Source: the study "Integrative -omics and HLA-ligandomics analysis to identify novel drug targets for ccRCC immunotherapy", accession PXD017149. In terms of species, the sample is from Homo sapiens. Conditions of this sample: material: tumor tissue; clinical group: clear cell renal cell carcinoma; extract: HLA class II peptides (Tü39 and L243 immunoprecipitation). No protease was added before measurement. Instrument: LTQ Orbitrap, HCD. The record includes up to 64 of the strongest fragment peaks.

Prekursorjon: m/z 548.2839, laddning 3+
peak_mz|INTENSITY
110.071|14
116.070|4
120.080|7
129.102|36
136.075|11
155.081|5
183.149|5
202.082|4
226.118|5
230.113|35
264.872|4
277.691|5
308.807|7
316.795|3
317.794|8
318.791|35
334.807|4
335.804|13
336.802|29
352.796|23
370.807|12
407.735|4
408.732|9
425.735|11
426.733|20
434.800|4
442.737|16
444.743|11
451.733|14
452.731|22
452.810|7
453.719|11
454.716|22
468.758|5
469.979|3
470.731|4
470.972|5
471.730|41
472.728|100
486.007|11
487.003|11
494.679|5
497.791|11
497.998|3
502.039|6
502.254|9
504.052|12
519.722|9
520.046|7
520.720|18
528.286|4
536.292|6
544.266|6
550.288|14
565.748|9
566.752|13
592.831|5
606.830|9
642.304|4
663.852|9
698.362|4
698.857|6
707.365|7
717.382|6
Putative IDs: {"SNKKPIHMYINSPGG": "90%"}
Chemical formula: C72H115N21O21S
Precursor mass error: +0.1 ppm
Matched intensity: 16%
Cleavages seen: 6 of 14
Organism: Homo sapiens
Residues whose order the peaks leave open: S1-N2, K3-M8, P13-G15
What each peak is: 110.071 [Imm-H]; 136.075 [Imm-Y]; 202.082 [b2]; 230.113 [y3]; 468.758 [b8++]; 544.266 [y6]; 550.288 [b9++]; 606.830 [b10++]; 663.852 [b11++]; 698.362 [b12-H2O++]; 698.857 [b12-NH3++]; 707.365 [b12++]